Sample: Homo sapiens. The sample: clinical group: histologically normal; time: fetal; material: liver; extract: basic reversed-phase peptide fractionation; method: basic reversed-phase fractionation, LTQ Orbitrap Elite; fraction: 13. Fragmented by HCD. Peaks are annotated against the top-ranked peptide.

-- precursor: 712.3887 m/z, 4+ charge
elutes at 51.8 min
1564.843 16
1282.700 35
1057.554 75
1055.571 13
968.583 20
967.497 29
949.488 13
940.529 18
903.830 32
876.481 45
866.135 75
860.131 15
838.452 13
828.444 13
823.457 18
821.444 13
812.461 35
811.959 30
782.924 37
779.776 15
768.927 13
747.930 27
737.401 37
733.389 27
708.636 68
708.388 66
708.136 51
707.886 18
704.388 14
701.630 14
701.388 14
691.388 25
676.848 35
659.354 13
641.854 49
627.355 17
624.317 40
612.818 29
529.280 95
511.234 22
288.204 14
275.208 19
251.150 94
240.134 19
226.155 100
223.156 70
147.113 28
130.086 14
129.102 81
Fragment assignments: y1 at 147.113, y2 at 275.208, y9 at 1057.554, y9²⁺ at 529.280, y11 at 1282.700, y11²⁺ at 641.854, y12²⁺ at 691.388, y13²⁺ at 747.930, y14²⁺ at 811.959, y15²⁺ at 876.481, y16²⁺ at 940.529, y16³⁺ at 627.355, y18²⁺ at 1055.571, y22³⁺ at 866.135, y23³⁺ at 903.830, b2 at 251.150, b4 at 511.234, b5 at 624.317, b6 at 737.401, b7 at 838.452, b8 at 967.497, b10²⁺ at 612.818, b11²⁺ at 676.848, b12²⁺ at 733.389, b13 at 1564.843, b13²⁺ at 782.924, y1-H2O at 129.102, y1-NH3 at 130.086, b8-H2O at 949.488, a2 at 223.156, precursor-H2O⁴⁺ at 707.886, precursor-NH3⁴⁺ at 708.136, internal PK at 226.155, precursor-NH3⁴⁺ 13C at 708.388, precursor-NH3⁴⁺ 13C2 at 708.636, y14²⁺ 13C at 812.461
Leading candidate: HIEMILTEKEQIVPKPEEEVAQKK [very high, 99%]
Intensity explained: 88%
Cleavages seen: 15 of 23
Source protein: Large ribosomal subunit protein uL22 (RPL17, P18621)
Protein positions: 145-168
Protein's organism: Homo sapiens
Neutral mass: 2845.526 Da